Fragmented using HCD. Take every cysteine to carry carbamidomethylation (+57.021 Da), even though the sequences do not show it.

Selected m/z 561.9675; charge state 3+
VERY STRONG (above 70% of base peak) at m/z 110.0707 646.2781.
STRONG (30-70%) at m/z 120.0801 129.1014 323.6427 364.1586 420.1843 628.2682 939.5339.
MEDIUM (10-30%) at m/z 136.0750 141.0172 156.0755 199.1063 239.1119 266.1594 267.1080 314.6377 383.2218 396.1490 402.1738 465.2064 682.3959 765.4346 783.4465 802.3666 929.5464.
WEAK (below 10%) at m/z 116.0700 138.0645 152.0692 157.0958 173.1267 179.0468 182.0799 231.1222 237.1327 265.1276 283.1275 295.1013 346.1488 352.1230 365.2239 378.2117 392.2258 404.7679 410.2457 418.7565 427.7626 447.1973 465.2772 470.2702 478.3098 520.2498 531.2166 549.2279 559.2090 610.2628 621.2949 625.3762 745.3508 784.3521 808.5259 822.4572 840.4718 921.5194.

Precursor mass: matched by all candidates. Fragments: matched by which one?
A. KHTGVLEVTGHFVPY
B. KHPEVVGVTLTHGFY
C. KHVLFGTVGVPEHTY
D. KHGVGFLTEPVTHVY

C, that is, KHVLFGTVGVPEHTY. Match counts for b and y ions: 4 for A, 2 for B, 17 for C and 3 for D.

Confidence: 99%
Labelled peaks: 110.0707 -> imm H | 120.0801 -> imm F | 129.1014 -> int VG-CO | 136.0750 -> imm Y | 157.0958 -> int VG | 182.0799 -> y1 | 237.1327 -> int HV | 239.1119 -> int HT | 266.1594 -> b2 | 267.1080 -> int EH | 283.1275 -> y2 | 314.6377 -> y5-H2O 2+ | 323.6427 -> y5 2+ | 346.1488 -> int PEH-H2O | 364.1586 -> int PEH | 365.2239 -> b3 | 383.2218 -> b7-H2O 2+ | 392.2258 -> b7 2+ | 402.1738 -> y3-H2O | 420.1843 -> y3 | 465.2064 -> int PEHT | 470.2702 -> b9 2+ | 478.3098 -> b4 | 531.2166 -> y4-H2O | 549.2279 -> y4 | 625.3762 -> b5 | 628.2682 -> y5-H2O | 646.2781 -> y5 | 682.3959 -> b6 | 745.3508 -> y6 | 765.4346 -> b7-H2O | 783.4465 -> b7 | 784.3521 -> y7-H2O | 802.3666 -> y7 | 921.5194 -> b9-H2O | 939.5339 -> b9